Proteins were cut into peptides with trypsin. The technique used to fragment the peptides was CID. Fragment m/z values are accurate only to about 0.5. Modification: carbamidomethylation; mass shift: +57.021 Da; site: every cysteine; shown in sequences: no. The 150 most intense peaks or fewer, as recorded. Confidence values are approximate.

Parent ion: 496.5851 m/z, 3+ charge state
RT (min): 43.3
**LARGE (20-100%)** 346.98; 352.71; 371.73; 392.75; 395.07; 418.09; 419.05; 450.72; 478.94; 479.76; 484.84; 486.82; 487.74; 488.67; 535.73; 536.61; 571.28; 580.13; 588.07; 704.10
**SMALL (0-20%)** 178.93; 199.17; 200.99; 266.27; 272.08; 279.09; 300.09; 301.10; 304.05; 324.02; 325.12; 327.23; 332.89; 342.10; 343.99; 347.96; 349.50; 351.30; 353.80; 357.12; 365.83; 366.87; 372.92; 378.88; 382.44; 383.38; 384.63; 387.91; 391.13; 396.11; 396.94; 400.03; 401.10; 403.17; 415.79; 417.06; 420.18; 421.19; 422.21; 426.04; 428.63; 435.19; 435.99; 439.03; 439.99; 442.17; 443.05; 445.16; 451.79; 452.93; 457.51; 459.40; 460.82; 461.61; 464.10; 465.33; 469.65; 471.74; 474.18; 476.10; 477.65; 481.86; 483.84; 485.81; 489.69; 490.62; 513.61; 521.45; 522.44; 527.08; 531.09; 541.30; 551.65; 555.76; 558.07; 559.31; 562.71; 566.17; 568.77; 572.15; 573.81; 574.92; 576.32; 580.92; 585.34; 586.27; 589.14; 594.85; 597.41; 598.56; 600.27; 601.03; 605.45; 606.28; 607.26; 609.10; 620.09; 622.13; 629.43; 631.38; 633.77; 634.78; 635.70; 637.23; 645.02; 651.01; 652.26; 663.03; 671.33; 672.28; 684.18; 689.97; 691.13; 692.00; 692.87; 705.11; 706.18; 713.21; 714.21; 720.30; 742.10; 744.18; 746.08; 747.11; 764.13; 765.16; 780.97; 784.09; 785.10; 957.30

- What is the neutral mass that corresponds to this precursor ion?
  It comes to 1486.733 Da, via (m/z − 1.00728) × 3.

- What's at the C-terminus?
  R, arginine.

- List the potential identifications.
  FFHSINPGGLAGDR - very strong, 99%

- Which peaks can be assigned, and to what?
  346.98	y3
418.09	y4
531.09	y5
588.07	y6
645.02	y7
371.73	y8^2+
428.63	y9^2+
484.84	y10^2+
746.08	b6
422.21	b7^2+
450.72	b8^2+
957.30	b9
478.94	b9^2+
535.73	b10^2+
571.28	b11^2+
400.03	y4-H2O
490.62	precursor-H2O^3+
419.05	y4 iso1
589.14	y6 iso1
747.11	b6 iso1

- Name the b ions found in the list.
  b6, b7, b8, b9, b10 and b11.

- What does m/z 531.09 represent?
  The peak at m/z 531.09 comes from y5, that is, the last 5 residues (LAGDR), charge 1+.